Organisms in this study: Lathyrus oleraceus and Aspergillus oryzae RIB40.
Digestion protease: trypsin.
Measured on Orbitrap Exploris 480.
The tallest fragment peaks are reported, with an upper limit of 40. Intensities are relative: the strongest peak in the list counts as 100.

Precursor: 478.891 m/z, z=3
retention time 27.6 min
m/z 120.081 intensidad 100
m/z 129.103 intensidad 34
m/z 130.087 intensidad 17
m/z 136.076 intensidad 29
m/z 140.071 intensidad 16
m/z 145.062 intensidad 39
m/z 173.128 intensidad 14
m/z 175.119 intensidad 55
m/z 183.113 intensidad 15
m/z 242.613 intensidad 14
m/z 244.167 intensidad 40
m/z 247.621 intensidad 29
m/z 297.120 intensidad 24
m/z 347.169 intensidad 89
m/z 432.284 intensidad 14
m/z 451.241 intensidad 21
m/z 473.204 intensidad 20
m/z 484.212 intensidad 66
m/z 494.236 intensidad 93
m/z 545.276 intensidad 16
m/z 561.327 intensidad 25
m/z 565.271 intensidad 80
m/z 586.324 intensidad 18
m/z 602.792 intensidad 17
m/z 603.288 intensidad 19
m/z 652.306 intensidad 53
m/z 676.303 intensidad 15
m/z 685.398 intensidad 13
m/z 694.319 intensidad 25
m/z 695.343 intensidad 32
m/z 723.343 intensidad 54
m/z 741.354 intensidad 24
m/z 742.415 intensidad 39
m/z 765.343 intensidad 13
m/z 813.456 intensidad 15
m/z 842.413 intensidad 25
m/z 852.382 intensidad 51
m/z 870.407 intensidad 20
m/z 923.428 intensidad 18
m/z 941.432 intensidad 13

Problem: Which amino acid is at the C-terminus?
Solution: R = arginine.

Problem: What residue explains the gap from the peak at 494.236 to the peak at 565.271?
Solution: The peaks are 71.035 apart, matching alanine (A) with residue mass 71.037.

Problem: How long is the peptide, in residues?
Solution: 13 residues long.

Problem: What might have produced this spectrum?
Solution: ETDRPAAEAFGDR (confidence 0.99)

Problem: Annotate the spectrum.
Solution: 120.08 [imm F], 175.12 [y1], 242.61 [b4-18^2], 247.62 [y4^2], 347.17 [y3], 484.21 [b4-18], 494.24 [y4], 545.28 [y10^2], 565.27 [y5], 602.79 [y11^2], 652.31 [b6-18], 676.30 [y6-18], 694.32 [y6], 723.34 [b7-18], 741.35 [b7], 765.34 [y7], 852.38 [b8-18], 870.41 [b8], 923.43 [b9-18], 941.43 [b9]

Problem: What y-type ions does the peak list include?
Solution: y1, y3, y4, y5, y6, y7, y10 and y11.